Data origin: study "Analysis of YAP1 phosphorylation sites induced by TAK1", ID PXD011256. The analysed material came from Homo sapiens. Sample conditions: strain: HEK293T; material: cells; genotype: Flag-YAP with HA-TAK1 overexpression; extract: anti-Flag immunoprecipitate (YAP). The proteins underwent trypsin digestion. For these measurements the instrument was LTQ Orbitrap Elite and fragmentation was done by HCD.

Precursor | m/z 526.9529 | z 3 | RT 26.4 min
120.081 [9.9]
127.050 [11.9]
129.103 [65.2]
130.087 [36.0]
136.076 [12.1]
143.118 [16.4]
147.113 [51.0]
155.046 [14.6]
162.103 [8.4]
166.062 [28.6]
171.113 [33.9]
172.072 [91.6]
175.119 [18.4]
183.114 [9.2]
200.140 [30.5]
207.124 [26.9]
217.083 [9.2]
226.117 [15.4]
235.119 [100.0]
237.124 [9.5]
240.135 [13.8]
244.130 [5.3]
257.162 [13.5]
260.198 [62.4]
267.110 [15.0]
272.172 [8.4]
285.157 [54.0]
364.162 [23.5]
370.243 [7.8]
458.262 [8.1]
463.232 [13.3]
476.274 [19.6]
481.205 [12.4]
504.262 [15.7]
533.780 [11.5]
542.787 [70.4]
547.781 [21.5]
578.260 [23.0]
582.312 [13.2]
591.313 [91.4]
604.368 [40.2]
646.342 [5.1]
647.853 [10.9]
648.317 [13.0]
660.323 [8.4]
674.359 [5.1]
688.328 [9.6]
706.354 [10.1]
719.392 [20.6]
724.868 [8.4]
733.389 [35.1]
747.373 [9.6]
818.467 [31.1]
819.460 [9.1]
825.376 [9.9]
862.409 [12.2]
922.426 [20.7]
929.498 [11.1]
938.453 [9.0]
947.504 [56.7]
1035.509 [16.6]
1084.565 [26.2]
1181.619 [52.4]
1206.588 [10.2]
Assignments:
147.113 → y1 +K
260.198 → y2 +L
476.274 → y4 +SE
604.368 → y5 +K
719.392 → y6 +D
818.467 → y7 +V
947.504 → y8 +E
1084.565 → y9 +H
542.787 → y9 2+
1181.619 → y10 +P
591.313 → y10 2+
647.853 → y11 2+ +L
733.389 → y13 2+ +GN
171.113 → b2 +IG
285.157 → b3 +N
129.103 → y1-H2O
130.087 → y1-NH3
458.262 → y4-H2O
929.498 → y8-H2O
533.780 → y9-H2O 2+
582.312 → y10-H2O 2+
724.868 → y13-NH3 2+
143.118 → a2
257.162 → a3
172.072 → int(GN)
207.124 → int(PH-CO)
217.083 → int(SE)
235.119 → int(PH)
244.130 → int(DK)
267.110 → int(HE)
364.162 → int(PHE)
463.232 → int(PHEV)
481.205 → int(HEVD)
578.260 → int(PHEVD)
706.354 → int(PHEVDK)
ID: IGNLPHEVDKSELK
Estimated confidence: good, 90%
Could also be: -
Mods: none
Bond coverage: 12 of 13
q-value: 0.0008
Protein match: Ras GTPase-activating protein-binding protein 1 (G3BP1, Q13283)
Taxon: Homo sapiens
Precursor neutral mass: 1577.837 Da
Peptide ends: one end was not made by the enzyme